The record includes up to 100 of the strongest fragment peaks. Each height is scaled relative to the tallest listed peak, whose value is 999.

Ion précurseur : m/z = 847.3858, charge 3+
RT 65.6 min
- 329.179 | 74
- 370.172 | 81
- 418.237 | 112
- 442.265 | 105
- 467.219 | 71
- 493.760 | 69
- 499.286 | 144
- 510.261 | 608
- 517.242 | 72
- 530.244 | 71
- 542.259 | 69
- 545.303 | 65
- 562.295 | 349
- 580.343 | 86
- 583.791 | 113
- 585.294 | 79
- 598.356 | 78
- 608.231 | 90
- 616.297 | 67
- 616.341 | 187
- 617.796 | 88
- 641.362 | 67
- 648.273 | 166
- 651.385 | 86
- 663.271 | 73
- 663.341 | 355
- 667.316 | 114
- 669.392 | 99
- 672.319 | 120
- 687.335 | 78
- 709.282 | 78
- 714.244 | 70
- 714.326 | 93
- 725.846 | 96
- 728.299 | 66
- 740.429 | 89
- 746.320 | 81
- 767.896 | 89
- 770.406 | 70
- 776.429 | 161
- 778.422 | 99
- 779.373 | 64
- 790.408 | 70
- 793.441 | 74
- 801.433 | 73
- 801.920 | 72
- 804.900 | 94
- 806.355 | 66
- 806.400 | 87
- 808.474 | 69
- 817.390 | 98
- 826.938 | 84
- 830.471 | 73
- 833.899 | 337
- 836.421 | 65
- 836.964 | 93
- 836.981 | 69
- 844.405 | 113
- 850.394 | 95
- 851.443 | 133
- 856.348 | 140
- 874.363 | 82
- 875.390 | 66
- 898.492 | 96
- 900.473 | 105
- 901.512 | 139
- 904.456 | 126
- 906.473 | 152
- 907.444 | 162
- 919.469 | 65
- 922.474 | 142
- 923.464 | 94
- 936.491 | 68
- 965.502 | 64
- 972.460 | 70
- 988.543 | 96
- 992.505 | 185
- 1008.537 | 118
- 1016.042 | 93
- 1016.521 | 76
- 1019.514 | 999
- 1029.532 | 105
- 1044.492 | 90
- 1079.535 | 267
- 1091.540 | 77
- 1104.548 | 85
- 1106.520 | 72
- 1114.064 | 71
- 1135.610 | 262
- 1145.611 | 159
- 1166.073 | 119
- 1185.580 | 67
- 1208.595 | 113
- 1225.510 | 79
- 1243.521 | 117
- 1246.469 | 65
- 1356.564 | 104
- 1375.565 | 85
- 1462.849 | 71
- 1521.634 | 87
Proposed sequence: EGEYFTFPGGGTMFPGGAGQYIEK (prob. 0.90)
Modified residues: none
Formula: C117H162N26O36S
Calculated mass: 2539.1366 Da
Mass error: -0.4 ppm
Matched intensity: 32%
Backbone bonds with an ion: 6 of 23
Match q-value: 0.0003
Explained peaks: 922.474 = y(9), 1019.514 = y(10), 510.261 = y(10)^2, 583.791 = y(11)^2, 833.899 = y(17)^2, 907.444 = y(18)^2, 874.363 = b(7), 1243.521 = b(12), 1521.634 = b(14), 663.341 = y(5)-17, 790.408 = y(7)-18, 904.456 = y(9)-18, 608.231 = b(5)-18, 709.282 = b(6)-18, 856.348 = b(7)-18, 1225.510 = b(12)-18, 1356.564 = b(13)-18, 370.172 = internal-PGGGT

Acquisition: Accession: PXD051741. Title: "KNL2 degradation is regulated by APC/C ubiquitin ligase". Biological source: Arabidopsis thaliana. The sample: extract: IgG bead affinity purification, in-gel tryptic digest. Proteins were proteolysed with trypsin. The data come from maXis.